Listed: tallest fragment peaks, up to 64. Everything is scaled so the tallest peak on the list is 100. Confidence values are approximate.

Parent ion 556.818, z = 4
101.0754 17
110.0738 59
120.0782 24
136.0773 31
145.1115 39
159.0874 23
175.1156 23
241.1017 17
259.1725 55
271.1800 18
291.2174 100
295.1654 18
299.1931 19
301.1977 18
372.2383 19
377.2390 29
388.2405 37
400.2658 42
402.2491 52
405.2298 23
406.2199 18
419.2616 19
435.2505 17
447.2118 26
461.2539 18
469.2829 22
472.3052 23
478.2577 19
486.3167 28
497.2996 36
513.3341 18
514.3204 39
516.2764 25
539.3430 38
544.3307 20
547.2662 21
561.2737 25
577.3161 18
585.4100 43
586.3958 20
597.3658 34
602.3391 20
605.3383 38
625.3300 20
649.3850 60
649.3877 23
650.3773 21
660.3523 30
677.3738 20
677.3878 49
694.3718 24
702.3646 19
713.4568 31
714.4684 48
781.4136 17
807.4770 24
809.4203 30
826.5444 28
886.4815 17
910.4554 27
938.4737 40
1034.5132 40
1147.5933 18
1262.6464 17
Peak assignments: 175.12 -> y1 +R, 585.41 -> y5, 713.46 -> y6 +Q, 826.54 -> y7 +I, 514.32 -> b3 +[iTRAQ4plex]-RNV, 677.39 -> b4 +Y, 1034.51 -> b7 +MEP, 1147.59 -> b8 +L, 271.18 -> y2-17, 497.30 -> b3-17, 660.35 -> b4-17, 486.32 -> a3, 649.39 -> a4, 110.07 -> immonium H, 136.08 -> immonium Y
Best match: [iTRAQ4plex]-RNVYMEPLNHIQLALLR - 98%
Calculated mass: 2223.2432 Da
Backbone bonds with an ion: 8 of 16
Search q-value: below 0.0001
Protein: Phosphoenolpyruvate carboxylase (ppc, A0A2W1K3S2)
Observed mass: 2223.243 Da

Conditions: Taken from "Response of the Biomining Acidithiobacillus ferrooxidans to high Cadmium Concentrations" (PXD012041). Sample species: Acidithiobacillus ferrooxidans ATCC 53993. Recorded for this sample: strain: ATCC 53993; material: cells; itraq mix: control (114), adapted to 100 mM CdSO4 (115), 60 min shock in 75 mM CdSO4 (116). The enzyme used for digestion was trypsin. MS instrument: TripleTOF 5600.